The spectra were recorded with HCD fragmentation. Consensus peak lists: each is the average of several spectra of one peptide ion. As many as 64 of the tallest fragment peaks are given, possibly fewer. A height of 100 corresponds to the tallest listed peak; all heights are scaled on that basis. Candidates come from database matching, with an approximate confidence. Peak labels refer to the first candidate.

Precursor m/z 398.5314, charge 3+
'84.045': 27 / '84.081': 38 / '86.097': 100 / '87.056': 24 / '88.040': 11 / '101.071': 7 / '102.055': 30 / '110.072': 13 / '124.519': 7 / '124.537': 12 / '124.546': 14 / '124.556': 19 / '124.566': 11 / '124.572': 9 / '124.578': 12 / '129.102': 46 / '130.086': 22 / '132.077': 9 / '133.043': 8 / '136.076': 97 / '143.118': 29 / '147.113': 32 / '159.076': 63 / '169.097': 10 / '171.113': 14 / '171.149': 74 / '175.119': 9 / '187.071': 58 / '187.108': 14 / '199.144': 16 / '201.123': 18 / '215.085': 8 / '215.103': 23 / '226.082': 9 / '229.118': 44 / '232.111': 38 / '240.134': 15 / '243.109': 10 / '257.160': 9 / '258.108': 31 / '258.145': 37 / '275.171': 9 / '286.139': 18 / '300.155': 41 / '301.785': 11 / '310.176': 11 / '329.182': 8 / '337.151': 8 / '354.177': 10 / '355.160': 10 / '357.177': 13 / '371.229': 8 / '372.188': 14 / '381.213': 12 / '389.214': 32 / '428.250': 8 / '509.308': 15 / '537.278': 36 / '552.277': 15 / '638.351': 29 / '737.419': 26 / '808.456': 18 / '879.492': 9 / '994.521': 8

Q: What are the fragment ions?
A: 147.11: y1 +K, 275.17: y2 +Q, 389.21: y3 +N, 552.28: y4 +Y, 229.12: b2 +ID, 300.16: b3 +A, 129.10: y1-H2O, 130.09: y1-NH3, 257.16: y2-H2O, 258.15: y2-NH3, 372.19: y3-NH3, 381.21: b4-H2O, 201.12: a2, 286.14: internal DAV, 84.05: imm(E-H2O), 84.08: imm(K-NH3), 86.10: imm(L/I), 87.06: imm(N), 88.04: imm(D), 101.07: imm(Q), 102.06: imm(E), 136.08: imm(Y)

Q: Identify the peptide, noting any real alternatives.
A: IDAVNEYNQK, probability 0.99